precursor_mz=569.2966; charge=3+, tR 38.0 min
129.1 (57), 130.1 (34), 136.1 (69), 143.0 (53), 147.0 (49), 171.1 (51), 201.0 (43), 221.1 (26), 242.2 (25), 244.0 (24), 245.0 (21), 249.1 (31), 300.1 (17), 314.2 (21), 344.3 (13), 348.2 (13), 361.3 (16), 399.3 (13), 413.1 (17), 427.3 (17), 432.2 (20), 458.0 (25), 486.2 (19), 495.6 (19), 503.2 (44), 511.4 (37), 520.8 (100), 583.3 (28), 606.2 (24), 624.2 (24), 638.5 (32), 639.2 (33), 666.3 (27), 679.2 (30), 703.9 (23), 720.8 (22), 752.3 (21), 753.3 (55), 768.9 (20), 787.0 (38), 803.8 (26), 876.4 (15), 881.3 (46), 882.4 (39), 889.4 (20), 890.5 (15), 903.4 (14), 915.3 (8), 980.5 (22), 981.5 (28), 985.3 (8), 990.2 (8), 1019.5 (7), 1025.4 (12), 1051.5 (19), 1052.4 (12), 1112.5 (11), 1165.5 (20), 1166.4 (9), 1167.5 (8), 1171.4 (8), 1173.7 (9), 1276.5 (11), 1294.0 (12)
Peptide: VAELQNAVEEYNKAK
Assignment confidence: 99%
Monoisotopic mass: 1704.8683 Da
Precursor mass error: -0.2 ppm
Share of listed intensity explained: 38%
Precursor neutral mass: 1704.868 Da
Fragment annotation: imm. Y at 136.1; y1-H2O at 129.1; a2 at 143.0; b2 at 171.1; y1 at 147.0; y7 at 881.3; y10++ at 583.3; y14++ at 803.8; b11++ at 624.2; y5-NH3 at 606.2; y12++ at 703.9; y8 at 980.5; y6 at 752.3; y7-H2O++ or y11+++ at 432.2; y10 at 1165.5; y9 at 1051.5; b4 or b8++ at 413.1; b3 at 300.1; y9 13C at 1052.4; y11-NH3 at 1276.5; y10 13C at 1166.4

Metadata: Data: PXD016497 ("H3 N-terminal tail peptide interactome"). Taxon: Xenopus laevis. Recorded for this sample: material: egg extract; extract: biotinylated H3.3 N-terminal tail peptide pull-down, streptavidin beads. The peptides come from proteins digested with trypsin. Which instrument and fragmentation? Orbitrap Fusion and HCD. MS2 resolution: low (0.5 m/z tolerance).